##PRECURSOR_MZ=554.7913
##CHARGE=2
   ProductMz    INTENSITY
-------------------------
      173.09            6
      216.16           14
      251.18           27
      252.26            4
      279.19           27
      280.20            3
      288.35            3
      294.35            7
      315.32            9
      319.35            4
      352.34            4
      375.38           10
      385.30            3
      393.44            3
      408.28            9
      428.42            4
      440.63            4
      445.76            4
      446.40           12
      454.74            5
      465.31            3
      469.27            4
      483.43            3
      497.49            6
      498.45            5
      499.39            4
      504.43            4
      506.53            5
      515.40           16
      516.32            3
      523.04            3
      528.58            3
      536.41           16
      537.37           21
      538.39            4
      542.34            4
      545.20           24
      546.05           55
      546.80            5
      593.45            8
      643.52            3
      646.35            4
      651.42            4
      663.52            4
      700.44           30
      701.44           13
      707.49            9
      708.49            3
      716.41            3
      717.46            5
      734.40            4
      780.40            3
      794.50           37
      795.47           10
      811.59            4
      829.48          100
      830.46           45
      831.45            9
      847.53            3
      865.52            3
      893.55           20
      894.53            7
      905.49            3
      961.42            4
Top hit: TNVSNFASLR
Confidence in the match: 99%
Calculated mass: 1107.5673 Da; Intensity explained: 33%; Backbone bonds with an ion: 8 of 9
Explained peaks: 216.16 b2, 288.35 y2, 315.32 b3, 375.38 y3, 385.30 b4-NH3, 428.42 y4-H2O, 446.40 y4, 504.43 y9 2+, 546.05 precursor-H2O 2+, 593.45 y5, 646.35 b6-NH3, 663.52 b6, 707.49 y6, 708.49 y6 isotope, 716.41 b7-H2O, 717.46 b7-NH3, 734.40 b7, 794.50 y7, 795.47 y7 isotope, 893.55 y8, 894.53 y8 isotope

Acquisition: Species in the dataset: Bathymodiolus thermophilus and Bathymodiolus azoricus. The sample: material: gill tissue. Peptides were generated by digestion with trypsin. The fragment scans are low resolution (about ±0.5 m/z).